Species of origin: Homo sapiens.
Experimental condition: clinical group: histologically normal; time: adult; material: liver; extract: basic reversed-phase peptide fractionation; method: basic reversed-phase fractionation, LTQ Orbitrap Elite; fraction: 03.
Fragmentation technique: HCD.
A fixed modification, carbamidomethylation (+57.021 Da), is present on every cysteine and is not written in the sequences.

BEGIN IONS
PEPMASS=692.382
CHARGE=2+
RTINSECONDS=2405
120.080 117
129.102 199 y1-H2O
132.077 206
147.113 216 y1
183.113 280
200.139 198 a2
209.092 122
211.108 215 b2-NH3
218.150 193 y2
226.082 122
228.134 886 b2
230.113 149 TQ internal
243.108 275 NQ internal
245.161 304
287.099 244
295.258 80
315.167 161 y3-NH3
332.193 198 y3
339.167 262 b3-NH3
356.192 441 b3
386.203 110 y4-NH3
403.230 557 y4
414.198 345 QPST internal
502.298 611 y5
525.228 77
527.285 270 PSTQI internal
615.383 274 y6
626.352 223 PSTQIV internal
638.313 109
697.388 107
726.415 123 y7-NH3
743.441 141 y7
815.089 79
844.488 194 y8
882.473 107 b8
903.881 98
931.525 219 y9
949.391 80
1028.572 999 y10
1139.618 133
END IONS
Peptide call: LNQPSTQIVANAK
Confidence: 99%
Competing matches: none close
Molecular formula: C59H102N18O20; Explained intensity: 78%; Cleavages seen: 11 of 12; Protein: Perilipin-2 (PLIN2, Q99541); Residues: 97-109; Species: Homo sapiens; Measured neutral mass: 1382.749 Da